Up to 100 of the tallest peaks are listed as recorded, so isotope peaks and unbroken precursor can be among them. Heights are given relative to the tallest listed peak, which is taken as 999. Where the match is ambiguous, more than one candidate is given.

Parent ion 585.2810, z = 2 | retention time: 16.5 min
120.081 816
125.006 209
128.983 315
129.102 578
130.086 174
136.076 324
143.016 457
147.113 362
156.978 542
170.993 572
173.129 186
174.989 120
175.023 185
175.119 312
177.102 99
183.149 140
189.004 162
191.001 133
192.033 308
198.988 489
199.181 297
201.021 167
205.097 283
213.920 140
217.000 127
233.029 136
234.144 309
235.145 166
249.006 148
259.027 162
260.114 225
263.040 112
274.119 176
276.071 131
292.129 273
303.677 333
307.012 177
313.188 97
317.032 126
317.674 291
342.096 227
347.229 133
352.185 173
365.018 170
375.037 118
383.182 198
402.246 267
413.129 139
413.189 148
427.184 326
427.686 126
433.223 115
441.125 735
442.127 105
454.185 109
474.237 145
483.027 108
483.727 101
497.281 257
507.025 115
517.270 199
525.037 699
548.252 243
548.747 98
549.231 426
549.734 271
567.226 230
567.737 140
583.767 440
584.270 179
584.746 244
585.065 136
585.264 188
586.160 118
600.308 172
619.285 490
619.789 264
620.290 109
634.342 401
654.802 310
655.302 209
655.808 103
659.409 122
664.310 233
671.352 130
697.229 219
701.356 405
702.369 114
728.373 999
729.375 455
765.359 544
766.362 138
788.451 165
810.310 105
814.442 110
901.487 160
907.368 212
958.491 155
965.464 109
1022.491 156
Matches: {"FGSLTM[Oxidation]DGGLR": 0.90}
Modifications: oxidation on M6
Calculated mass: 1168.5547 Da
Explained intensity: 20%
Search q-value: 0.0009
Protein match: Serine/threonine-protein kinase TBK1 (Tbk1, Q9WUN2)
Protein's organism: Mus musculus
Measured neutral mass: 1168.547 Da
Residues whose order the peaks leave open: G8-L10
Ion assignments: imm F 120.081; y1 175.119; a2 177.102; b2 205.097; b3-H2O 274.119; b3 292.129; y7++ 383.182; y4 402.246; y9-H2O++ 474.237; y5 517.270; y6-CH4SO 600.308; y6 664.310; y7-CH4SO 701.356; y7 765.359; y7 iso1 766.362; y8-CH4SO 814.442; y10-CH4SO 958.491; y9 965.464; y10 1022.491

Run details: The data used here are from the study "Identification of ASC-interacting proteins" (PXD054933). Species sampled: Mus musculus. Experimental condition: material: bone marrow-derived macrophages; genotype: Asc knockout; treatment: LPS plus ATP; dose: LPS 500 ng/mL, ATP 5 mM; extract: anti-ASC immunoprecipitation. Digested with trypsin. Note that the data were acquired on Q Exactive HF with HCD fragmentation.